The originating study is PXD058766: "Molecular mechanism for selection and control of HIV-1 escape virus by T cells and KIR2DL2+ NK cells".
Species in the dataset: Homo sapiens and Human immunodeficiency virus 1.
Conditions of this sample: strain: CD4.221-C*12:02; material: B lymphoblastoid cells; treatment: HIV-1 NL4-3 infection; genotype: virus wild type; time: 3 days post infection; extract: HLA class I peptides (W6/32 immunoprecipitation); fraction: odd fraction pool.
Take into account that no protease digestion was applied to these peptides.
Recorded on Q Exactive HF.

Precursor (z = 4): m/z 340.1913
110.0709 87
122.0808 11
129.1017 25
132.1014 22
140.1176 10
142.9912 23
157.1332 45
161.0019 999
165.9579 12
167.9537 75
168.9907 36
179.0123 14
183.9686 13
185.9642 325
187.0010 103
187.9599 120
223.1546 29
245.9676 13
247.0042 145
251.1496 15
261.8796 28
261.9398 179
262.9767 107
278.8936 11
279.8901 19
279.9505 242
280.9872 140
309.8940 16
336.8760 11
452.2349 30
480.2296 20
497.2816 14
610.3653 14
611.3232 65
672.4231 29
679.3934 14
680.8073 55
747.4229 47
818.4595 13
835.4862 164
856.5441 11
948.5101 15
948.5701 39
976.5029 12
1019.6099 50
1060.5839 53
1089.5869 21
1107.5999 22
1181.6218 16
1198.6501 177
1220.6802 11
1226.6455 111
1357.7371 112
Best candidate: HIKRPDDRAHL (very likely)
Formula: C58H96N22O16
Monoisotopic mass: 1356.7375 Da
Matched intensity: 18%
Backbone bonds with an ion: 5 of 10
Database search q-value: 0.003
Protein: BTB/POZ domain-containing adapter for CUL3-mediated RhoA degradation protein 3 (KCTD10, Q9H3F6)
Location: 301-311
Protein's organism: Homo sapiens
Observed mass: 1356.736 Da
Residues the ladder does not order: K3-D6, D7-A9
Peak identities:
- immonium H, 110.0709
- y1, 132.1014
- a2, 223.1546
- b2, 251.1496
- y5, 611.3232
- b6, 747.4229
- b9, 1089.5869
- y9, 1107.5999
- a10, 1198.6501
- y10, 1220.6802
- b10, 1226.6455
- p, 1357.7371